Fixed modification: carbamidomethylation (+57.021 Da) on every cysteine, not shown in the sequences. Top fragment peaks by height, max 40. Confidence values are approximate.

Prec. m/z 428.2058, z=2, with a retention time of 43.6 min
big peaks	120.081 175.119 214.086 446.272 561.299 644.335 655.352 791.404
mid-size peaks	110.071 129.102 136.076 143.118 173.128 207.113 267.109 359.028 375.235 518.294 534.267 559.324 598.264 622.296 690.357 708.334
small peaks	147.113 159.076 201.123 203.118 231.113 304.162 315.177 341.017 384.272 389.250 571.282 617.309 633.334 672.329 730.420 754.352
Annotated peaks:
175.119  y1
375.235  y3
446.272  y4
561.299  y5
708.334  y6
644.335  y6-CH4SO
231.113  b2-CH4SO
120.081  imm F
ID: FM(+15.99)DASLR (confidence 99%)
Chemical formula: C36H58N10O12S
Matched intensity: 43%
Measured neutral mass: 854.397 Da
Order not fixed by the main ion series: S5-L6

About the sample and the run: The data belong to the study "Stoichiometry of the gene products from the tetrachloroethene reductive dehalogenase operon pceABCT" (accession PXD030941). The peptides come from proteins digested with trypsin. Instrument used: Orbitrap Exploris 480.